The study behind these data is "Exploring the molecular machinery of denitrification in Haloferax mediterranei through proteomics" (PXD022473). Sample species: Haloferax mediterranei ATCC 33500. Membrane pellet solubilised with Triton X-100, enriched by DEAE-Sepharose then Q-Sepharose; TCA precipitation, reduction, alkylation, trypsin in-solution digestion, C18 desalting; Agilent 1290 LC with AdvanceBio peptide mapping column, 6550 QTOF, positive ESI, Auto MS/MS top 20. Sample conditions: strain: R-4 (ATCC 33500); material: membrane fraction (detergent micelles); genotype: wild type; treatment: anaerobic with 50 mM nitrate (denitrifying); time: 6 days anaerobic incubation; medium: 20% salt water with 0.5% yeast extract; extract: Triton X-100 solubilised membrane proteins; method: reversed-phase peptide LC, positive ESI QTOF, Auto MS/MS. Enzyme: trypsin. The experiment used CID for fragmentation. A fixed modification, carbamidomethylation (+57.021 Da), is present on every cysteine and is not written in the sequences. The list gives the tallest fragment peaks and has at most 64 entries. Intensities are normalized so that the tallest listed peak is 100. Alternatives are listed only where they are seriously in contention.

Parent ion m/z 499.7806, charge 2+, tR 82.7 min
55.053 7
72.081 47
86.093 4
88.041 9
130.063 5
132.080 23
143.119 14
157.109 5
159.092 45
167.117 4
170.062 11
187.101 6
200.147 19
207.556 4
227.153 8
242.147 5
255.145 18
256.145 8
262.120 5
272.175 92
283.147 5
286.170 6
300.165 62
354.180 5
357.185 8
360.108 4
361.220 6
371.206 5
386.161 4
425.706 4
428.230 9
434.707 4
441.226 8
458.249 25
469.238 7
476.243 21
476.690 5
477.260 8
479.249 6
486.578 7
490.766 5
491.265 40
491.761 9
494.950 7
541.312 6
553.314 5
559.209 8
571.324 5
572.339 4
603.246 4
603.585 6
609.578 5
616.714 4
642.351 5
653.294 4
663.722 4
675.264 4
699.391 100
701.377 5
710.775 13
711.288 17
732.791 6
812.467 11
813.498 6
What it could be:
1. WLGALPWR, more likely than not, 80%
Observed mass: 997.547 Da
Fragment assignments:
55.053 7 ?
72.081 47 ?
86.093 4 ?
88.041 9 ?
130.063 5 ?
132.080 23 ?
143.119 14 ?
157.109 5 y1-18
159.092 45 imm W
167.117 4 ?
170.062 11 ?
187.101 6 ?
200.147 19 ?
207.556 4 ?
227.153 8 ?
242.147 5 LGA internal
255.145 18 ?
256.145 8 ?
262.120 5 ?
272.175 92 a2
283.147 5 ?
286.170 6 y4(2+)
300.165 62 b2
354.180 5 ?
357.185 8 ?
360.108 4 ?
361.220 6 ?
371.206 5 ?
386.161 4 ?
425.706 4 ?
428.230 9 b4
434.707 4 ?
441.226 8 y3-17
458.249 25 y3
469.238 7 ?
476.243 21 ?
476.690 5 ?
477.260 8 ?
479.249 6 ?
486.578 7 ?
490.766 5 ?
491.265 40 p-17(2+)
491.761 9 ?
494.950 7 ?
541.312 6 b5
553.314 5 ?
559.209 8 ?
571.324 5 y4
572.339 4 ?
603.246 4 ?
603.585 6 ?
609.578 5 ?
616.714 4 ?
642.351 5 ?
653.294 4 ?
663.722 4 ?
675.264 4 ?
699.391 100 y6
701.377 5 ?
710.775 13 ?
711.288 17 ?
732.791 6 ?
812.467 11 y7
813.498 6 ?